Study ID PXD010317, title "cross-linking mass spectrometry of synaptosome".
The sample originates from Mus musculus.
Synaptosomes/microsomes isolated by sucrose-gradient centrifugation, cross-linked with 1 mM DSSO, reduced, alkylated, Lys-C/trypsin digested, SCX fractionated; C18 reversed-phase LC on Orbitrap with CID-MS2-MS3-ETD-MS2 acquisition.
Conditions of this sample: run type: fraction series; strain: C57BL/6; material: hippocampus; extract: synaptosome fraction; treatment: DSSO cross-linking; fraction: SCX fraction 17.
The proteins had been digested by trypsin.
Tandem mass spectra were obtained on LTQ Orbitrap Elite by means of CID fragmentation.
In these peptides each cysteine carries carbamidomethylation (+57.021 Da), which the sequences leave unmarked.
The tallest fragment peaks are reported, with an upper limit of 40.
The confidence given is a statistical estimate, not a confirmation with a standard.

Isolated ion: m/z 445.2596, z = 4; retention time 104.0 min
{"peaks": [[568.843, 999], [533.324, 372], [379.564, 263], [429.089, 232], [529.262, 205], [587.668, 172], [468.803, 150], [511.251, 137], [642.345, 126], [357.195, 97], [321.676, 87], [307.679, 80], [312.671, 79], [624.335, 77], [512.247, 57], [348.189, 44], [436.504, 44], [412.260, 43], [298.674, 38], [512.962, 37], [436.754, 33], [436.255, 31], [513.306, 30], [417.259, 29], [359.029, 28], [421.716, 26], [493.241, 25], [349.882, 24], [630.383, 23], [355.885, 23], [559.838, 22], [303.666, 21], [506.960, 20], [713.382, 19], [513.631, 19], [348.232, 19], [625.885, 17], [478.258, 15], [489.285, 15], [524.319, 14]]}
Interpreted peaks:
- 348.232: y6²⁺
- 355.885: y9³⁺
- 379.564: y10³⁺
- 412.260: y7²⁺
- 417.259: y11³⁺
- 468.803: y8²⁺
- 489.285: y13³⁺
- 511.251: b5-H2O
- 512.962: y14³⁺
- 524.319: y9-H2O²⁺
- 529.262: b5
- 533.324: y9²⁺
- 559.838: y10-H2O²⁺
- 568.843: y10²⁺
- 624.335: b6-H2O
- 642.345: b6
- 713.382: b7
First choice: QLADTLAELQLHAVKK, probability 99%
Modified residues: none | Molecular formula: C79H136N22O24 | Explained intensity: 67% | Protein's organism: Mus musculus | Neutral mass: 1777.009 Da | Order not fixed by the main ion series: Q1-L2, D4-T5, L11-K16